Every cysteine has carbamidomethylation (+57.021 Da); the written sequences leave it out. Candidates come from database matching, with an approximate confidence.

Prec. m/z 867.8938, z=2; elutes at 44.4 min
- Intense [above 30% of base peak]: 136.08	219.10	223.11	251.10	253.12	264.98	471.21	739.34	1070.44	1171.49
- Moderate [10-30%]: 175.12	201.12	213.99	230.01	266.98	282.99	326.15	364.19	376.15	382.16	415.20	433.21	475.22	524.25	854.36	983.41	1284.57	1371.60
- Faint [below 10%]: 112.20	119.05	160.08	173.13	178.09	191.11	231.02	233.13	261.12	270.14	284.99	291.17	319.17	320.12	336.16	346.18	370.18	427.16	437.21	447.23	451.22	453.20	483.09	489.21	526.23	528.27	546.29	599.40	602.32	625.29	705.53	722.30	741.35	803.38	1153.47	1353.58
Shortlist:
- SYLSLTSEDNTSFDR - 99%
Mods: none | Molecular formula: C73H111N19O30 | Calculated mass: 1733.7744 Da | Precursor mass error: -0.8 ppm | Explained intensity: 56% | From protein: Src-like-adapter (SLA, Q13239) | Protein positions: 235-249 | Protein's organism: Homo sapiens
Interpreted peaks:
mz,ion
136.08,Y immonium
173.13,internal LS-CO
175.12,y1
201.12,internal LS
223.11,a2
251.10,b2
336.16,internal TSF
346.18,b3-H2O
364.19,b3
433.21,b4-H2O
437.21,y3
451.22,b4
524.25,y4
546.29,b5-H2O
625.29,y5
722.30,y6-NH3
739.34,y6
854.36,y7
983.41,y8
1070.44,y9
1153.47,y10-H2O
1171.49,y10
1284.57,y11
1353.58,y12-H2O
1371.60,y12

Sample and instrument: Sample: Homo sapiens. Method used for fragmentation: HCD.